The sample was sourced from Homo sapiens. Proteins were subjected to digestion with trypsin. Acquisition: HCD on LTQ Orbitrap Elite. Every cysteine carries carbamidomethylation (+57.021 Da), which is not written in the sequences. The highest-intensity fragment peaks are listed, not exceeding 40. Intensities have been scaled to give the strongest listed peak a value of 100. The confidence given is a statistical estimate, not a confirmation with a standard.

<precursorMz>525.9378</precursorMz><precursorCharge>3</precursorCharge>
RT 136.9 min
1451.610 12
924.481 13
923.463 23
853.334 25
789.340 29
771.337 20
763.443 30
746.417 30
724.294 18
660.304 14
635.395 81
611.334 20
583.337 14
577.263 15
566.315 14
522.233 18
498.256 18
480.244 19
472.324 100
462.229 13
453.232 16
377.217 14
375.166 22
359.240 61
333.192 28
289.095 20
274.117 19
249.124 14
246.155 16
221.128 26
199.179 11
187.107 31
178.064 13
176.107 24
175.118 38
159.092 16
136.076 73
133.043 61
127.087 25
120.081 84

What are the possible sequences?
  FTFSGICQYLLAR 0.99

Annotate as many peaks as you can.
472.32: y4, 120.08: imm(F), 635.40: y5, 136.08: imm(Y), 133.04: imm(C(cam)), 359.24: y3, 175.12: y1, 763.44: y6, 746.42: y6-NH3, 221.13: a2, 923.46: y7, 289.10: internal-CQ, 522.23: b5-H2O, 246.16: y2, 249.12: b2

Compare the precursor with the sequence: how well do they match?
Taking 525.9378 as the calculated m/z, the error equals 0.0 ppm.